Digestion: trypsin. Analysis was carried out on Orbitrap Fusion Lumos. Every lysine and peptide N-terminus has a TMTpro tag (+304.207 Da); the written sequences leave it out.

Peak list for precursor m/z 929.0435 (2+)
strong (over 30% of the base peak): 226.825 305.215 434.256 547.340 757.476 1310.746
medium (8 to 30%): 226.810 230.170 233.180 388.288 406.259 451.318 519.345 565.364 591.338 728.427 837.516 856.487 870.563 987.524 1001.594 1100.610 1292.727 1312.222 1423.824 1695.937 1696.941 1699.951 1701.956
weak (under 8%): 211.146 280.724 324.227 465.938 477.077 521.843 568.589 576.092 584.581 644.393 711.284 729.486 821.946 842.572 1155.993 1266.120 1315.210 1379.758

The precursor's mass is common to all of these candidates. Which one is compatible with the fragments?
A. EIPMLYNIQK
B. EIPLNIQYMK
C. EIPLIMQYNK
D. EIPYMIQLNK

Answer: C

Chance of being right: 99%
Annotation: b1 (434.256), b2 (547.340), y8 (1310.746), b4 (757.476), tag ion (305.215), y5 (987.524), y1 (451.318), y2 (565.364), b5 (870.563), y3 (728.427), a2 (519.345), y4 (856.487), y6 (1100.610), b6 (1001.594), y9 (1423.824), b8 (1292.727), a1 (406.259), internal IPL (324.227), b3 (644.393), a4 (729.486), a5 (842.572), internal IP (211.146)